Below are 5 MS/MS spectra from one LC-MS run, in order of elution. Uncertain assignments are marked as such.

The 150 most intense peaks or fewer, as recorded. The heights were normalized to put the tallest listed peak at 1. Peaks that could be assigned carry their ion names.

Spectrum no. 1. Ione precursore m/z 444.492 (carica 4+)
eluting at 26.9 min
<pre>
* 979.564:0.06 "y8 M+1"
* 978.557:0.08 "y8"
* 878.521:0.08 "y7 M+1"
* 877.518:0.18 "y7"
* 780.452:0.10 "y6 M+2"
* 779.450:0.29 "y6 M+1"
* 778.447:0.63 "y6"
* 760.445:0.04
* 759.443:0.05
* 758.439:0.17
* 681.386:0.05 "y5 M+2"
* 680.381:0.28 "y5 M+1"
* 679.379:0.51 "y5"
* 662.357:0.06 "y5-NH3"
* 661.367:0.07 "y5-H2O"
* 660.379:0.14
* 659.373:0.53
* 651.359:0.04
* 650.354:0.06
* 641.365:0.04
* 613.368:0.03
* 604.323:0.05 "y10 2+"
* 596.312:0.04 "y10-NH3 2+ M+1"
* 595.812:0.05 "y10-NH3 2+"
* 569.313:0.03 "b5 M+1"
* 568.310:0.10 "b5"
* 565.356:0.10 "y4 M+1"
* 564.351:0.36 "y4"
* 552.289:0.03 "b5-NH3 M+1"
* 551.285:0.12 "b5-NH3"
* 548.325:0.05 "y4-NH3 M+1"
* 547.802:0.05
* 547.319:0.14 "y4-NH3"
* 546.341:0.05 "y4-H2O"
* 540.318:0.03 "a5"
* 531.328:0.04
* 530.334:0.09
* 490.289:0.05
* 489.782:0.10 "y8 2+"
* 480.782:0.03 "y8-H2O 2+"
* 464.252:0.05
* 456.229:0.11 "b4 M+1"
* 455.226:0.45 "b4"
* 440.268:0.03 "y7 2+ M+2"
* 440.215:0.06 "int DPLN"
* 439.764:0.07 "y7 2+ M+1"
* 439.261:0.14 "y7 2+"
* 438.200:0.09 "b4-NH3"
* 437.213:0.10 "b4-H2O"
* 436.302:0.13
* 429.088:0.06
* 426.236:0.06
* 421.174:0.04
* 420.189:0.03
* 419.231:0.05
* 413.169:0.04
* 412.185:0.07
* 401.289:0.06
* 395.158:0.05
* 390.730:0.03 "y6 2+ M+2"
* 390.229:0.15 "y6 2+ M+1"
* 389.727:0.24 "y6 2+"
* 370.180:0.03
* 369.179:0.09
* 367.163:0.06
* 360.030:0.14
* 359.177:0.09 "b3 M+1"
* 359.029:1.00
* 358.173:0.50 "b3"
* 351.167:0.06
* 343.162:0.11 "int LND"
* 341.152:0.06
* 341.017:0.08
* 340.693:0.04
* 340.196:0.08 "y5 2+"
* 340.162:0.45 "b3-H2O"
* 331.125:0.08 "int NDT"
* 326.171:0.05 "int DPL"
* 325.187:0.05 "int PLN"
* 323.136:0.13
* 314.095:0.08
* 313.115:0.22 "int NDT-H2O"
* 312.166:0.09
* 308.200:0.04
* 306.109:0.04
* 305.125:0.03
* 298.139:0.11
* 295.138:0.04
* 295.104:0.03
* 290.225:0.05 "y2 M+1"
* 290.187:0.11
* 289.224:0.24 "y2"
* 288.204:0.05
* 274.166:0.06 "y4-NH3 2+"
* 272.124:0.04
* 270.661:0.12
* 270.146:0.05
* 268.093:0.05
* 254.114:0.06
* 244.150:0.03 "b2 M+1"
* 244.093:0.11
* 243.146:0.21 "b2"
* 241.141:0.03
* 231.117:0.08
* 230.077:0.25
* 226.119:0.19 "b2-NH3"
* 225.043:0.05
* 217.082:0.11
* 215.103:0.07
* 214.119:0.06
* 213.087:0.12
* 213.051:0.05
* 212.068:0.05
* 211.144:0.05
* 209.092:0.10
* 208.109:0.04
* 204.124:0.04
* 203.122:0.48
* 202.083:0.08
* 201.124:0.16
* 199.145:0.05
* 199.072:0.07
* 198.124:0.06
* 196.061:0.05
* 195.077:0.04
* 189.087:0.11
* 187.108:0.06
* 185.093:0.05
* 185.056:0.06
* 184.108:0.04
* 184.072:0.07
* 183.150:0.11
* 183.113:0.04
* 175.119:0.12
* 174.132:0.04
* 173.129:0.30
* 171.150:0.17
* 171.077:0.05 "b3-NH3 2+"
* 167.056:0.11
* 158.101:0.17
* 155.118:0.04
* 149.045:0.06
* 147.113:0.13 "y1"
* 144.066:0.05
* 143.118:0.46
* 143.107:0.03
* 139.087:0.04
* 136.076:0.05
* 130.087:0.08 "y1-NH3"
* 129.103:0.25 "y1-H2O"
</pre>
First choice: NKDPLNDTVVDQFK(me)K
Estimated probability: 0.90
Matched intensity: 47%

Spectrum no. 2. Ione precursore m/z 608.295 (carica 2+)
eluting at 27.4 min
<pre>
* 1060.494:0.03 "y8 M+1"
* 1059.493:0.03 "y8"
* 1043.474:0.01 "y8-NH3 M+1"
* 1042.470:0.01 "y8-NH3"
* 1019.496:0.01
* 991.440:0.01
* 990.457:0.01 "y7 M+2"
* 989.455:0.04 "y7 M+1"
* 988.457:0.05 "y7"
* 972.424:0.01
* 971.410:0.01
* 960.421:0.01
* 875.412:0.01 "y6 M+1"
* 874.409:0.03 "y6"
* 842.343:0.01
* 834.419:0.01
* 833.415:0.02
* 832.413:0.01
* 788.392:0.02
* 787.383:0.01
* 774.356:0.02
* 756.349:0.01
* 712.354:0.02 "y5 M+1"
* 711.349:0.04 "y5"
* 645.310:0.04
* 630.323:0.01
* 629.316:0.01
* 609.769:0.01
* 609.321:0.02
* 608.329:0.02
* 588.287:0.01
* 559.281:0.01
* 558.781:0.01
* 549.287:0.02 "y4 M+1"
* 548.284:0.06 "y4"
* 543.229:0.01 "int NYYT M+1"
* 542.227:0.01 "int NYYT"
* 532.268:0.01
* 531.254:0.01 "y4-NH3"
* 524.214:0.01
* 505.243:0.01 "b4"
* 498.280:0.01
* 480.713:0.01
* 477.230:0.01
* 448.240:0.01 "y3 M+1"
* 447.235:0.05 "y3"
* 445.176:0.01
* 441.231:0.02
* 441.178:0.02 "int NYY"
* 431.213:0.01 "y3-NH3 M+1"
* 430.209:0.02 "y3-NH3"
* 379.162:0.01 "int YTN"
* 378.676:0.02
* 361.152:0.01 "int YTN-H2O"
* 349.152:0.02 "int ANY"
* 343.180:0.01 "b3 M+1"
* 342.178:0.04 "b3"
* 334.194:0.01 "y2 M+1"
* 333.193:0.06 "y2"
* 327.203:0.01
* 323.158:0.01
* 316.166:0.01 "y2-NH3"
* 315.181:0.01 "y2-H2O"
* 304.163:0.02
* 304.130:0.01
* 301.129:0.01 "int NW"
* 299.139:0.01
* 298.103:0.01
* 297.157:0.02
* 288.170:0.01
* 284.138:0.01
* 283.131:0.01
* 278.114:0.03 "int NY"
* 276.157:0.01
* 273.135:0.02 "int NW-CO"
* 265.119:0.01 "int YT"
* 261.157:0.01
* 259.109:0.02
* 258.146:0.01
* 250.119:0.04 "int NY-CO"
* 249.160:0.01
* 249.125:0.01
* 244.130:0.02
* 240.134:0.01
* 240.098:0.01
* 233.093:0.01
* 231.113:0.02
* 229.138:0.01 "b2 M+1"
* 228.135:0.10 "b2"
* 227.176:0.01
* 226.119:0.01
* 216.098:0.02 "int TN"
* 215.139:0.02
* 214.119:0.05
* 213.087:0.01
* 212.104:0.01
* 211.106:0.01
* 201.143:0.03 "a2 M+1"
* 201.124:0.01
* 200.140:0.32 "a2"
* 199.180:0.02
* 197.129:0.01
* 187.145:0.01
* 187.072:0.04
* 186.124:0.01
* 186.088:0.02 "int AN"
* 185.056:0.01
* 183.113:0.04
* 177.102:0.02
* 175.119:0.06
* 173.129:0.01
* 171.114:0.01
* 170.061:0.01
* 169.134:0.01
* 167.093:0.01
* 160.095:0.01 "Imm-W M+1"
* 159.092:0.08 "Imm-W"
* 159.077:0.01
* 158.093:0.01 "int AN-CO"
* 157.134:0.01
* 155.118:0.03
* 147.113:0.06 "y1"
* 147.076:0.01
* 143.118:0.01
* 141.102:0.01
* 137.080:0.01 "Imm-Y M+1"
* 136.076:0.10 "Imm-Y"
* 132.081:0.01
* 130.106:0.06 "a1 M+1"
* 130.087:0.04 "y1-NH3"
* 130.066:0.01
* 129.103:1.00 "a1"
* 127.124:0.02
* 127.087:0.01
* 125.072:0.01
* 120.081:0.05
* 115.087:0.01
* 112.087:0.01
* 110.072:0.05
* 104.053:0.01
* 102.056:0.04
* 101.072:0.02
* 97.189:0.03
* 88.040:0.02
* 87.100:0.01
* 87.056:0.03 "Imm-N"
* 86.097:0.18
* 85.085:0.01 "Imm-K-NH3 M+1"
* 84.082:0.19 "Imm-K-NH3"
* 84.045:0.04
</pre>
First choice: (cam)-VANYYTNWK
Estimated probability: 0.90
Matched intensity: 65%

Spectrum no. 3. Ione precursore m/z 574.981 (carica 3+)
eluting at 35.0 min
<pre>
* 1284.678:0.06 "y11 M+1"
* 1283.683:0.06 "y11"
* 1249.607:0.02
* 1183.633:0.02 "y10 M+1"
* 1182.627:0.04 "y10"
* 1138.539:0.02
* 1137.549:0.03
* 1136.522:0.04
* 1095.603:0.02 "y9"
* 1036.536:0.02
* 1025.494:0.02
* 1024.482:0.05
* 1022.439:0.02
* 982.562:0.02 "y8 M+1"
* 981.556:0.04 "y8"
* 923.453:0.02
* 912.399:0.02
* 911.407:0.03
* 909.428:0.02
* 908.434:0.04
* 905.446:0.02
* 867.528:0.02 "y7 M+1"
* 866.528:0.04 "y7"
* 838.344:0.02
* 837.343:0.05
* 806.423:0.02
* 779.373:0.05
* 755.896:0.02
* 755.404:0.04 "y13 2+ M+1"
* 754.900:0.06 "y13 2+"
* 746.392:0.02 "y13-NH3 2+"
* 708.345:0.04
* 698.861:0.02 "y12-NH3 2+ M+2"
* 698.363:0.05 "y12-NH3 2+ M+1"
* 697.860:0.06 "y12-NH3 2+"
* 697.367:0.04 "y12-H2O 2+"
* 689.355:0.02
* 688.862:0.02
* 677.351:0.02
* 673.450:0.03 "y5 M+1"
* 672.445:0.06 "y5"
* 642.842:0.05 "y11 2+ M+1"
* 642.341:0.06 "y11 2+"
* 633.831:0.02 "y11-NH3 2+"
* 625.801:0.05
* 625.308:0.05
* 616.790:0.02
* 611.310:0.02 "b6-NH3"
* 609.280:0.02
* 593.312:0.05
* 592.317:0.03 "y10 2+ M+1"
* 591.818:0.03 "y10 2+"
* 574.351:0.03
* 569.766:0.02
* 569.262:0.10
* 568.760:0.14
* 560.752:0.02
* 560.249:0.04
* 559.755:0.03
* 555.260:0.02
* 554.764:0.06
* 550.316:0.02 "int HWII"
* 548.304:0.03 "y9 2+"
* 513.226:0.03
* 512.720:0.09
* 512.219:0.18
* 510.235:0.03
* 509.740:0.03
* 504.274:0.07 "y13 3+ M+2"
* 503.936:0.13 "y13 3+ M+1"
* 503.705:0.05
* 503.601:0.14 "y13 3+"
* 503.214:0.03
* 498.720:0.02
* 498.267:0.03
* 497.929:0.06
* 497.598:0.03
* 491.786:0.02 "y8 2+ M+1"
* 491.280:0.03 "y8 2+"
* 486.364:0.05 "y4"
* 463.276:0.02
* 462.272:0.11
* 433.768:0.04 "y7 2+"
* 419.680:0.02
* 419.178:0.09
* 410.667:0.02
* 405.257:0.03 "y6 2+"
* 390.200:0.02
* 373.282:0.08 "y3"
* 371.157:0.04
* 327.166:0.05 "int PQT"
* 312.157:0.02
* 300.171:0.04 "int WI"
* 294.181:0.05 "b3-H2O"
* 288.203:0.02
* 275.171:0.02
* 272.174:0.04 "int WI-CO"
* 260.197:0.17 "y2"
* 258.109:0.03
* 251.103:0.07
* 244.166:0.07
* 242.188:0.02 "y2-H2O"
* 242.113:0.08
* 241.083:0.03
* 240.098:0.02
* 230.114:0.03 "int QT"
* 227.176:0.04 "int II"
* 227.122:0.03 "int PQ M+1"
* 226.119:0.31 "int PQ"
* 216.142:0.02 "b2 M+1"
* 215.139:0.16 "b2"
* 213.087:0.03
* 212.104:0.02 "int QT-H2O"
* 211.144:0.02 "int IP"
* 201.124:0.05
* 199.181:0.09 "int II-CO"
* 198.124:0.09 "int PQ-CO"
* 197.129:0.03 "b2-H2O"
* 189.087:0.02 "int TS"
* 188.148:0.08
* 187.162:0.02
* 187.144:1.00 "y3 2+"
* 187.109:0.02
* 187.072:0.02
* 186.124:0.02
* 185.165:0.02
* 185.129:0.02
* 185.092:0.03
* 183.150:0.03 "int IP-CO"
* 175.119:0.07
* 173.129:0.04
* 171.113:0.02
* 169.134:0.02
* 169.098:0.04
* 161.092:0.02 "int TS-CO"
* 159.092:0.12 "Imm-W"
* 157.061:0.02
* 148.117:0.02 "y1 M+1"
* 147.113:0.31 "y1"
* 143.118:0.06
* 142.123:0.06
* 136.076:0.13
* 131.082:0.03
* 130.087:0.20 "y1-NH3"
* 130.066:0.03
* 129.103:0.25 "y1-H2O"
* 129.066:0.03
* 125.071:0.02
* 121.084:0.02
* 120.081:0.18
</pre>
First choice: TIPQTSNDGHWIIIK
Estimated probability: 0.75
Could also be: something unlisted (prob. 0.25)

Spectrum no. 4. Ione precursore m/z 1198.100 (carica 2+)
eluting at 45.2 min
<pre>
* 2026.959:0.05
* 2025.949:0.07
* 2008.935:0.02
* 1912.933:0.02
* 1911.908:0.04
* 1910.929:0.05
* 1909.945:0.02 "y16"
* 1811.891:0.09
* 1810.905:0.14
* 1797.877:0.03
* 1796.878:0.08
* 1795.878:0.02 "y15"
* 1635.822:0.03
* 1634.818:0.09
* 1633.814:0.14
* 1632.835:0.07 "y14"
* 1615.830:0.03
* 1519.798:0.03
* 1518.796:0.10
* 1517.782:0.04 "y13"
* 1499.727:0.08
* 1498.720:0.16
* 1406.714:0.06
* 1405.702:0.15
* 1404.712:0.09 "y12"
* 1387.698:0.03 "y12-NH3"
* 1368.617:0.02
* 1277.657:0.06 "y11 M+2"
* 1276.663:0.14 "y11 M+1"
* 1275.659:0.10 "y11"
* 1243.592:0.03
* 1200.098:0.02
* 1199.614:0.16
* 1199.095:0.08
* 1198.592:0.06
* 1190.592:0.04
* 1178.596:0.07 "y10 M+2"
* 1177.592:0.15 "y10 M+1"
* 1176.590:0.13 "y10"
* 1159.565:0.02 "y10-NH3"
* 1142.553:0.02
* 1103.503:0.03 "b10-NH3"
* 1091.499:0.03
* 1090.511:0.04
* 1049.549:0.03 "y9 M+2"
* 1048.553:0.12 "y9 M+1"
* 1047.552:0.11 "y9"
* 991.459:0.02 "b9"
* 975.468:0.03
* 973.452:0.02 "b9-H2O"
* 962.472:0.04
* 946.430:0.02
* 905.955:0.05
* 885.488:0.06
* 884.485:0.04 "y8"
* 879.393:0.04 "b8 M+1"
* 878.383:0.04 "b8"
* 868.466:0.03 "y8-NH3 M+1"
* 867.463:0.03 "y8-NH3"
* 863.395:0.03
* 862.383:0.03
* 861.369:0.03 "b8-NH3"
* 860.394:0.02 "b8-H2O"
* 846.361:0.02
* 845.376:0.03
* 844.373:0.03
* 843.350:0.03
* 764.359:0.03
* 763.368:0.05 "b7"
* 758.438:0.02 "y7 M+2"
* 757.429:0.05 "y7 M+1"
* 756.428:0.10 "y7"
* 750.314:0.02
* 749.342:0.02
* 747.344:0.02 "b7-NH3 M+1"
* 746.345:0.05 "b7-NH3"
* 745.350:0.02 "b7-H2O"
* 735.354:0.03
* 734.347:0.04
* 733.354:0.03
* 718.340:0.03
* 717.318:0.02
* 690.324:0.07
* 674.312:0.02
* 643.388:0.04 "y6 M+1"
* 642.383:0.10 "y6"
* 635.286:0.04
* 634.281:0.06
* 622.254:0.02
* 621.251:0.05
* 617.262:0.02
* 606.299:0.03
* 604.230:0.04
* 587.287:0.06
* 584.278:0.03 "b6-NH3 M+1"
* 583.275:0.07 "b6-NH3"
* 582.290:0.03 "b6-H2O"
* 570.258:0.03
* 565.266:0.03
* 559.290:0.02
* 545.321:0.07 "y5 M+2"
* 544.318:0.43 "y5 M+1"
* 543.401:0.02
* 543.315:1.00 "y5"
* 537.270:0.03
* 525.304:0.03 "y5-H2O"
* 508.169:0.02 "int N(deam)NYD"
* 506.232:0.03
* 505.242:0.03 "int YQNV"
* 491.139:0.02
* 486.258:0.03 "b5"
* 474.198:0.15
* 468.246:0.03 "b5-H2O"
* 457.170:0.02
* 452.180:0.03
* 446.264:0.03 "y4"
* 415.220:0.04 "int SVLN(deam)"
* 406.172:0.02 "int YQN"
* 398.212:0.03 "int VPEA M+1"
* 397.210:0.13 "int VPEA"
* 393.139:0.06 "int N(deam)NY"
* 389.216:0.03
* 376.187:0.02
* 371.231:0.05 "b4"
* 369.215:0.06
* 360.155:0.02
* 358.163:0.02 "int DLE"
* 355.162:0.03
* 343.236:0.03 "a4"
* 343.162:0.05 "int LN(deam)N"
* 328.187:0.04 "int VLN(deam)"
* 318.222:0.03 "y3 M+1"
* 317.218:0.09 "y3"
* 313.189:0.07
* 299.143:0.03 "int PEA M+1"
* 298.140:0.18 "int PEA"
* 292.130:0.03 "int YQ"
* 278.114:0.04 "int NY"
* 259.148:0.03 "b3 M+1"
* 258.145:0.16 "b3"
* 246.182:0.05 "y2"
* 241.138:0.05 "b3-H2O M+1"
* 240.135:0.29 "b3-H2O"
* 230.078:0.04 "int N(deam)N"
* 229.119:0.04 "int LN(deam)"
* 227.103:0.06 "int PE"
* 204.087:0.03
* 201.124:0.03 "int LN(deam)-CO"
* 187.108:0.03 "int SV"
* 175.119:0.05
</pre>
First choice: ASVLN(deam)NYDLEVEYQNVPEAVK
Estimated probability: 0.90
Could also be: ASVLNN(deam)YDLEVEYQNVPEAVK (prob. 0.10)
Matched intensity: 60%

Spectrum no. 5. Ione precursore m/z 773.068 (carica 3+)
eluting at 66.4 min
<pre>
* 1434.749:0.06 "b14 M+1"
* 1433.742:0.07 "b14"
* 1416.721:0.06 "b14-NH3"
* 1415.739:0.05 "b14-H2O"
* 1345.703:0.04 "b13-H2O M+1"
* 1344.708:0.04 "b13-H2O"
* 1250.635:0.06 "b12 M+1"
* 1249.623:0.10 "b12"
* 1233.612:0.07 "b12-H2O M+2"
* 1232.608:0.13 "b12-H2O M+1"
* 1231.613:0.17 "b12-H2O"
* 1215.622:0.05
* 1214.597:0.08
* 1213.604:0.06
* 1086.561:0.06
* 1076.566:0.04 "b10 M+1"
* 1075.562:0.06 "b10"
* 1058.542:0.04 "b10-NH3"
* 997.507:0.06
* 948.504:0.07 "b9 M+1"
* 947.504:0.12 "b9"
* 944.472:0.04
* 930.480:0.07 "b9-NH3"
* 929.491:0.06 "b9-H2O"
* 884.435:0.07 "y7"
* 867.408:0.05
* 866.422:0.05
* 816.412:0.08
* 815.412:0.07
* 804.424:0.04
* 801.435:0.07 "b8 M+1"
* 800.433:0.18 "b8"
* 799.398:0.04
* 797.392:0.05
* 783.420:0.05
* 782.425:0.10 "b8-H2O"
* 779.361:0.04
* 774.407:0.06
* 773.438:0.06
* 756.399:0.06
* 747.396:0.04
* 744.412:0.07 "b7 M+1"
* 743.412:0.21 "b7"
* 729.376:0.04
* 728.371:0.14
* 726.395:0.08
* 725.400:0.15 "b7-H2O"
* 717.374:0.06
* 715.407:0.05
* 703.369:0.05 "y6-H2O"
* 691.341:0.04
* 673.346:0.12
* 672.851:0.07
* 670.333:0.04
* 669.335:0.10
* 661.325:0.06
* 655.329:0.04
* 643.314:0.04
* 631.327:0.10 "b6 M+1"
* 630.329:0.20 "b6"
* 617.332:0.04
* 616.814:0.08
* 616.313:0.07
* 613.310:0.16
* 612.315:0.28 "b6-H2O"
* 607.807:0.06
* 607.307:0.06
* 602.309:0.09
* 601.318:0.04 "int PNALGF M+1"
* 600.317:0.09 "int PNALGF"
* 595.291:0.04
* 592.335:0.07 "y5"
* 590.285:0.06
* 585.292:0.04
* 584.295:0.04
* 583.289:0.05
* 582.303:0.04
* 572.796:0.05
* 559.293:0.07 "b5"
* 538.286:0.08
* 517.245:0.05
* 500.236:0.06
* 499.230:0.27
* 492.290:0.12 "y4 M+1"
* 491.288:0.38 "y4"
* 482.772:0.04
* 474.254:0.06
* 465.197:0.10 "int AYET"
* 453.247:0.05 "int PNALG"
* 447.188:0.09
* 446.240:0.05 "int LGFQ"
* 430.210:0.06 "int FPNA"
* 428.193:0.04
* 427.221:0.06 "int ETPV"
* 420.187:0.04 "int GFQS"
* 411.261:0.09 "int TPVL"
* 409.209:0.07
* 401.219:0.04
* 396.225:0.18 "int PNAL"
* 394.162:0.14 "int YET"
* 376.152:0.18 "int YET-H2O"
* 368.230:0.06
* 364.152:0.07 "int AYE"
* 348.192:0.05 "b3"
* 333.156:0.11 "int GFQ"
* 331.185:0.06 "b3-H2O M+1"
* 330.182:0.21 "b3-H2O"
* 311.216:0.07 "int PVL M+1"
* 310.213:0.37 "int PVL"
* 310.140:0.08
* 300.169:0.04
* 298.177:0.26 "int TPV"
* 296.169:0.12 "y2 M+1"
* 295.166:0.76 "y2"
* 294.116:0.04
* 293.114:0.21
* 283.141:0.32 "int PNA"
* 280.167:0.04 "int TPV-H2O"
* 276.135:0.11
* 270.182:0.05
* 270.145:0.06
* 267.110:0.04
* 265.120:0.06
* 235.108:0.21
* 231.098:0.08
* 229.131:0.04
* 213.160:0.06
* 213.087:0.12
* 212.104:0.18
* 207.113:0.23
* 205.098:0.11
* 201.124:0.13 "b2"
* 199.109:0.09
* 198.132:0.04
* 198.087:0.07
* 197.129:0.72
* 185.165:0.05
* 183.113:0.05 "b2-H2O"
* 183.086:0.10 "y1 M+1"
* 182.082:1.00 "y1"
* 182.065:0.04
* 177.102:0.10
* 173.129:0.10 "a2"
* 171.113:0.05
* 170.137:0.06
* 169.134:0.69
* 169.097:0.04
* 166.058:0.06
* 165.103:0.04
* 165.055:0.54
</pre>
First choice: LSFPNALGFQSSIAYETPVLY
Estimated probability: 0.99
Matched intensity: 51%

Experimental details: Sample details: material: dried whole insect powder. Proteins were subjected to digestion with trypsin. The mass spectrometer was Q Exactive HF.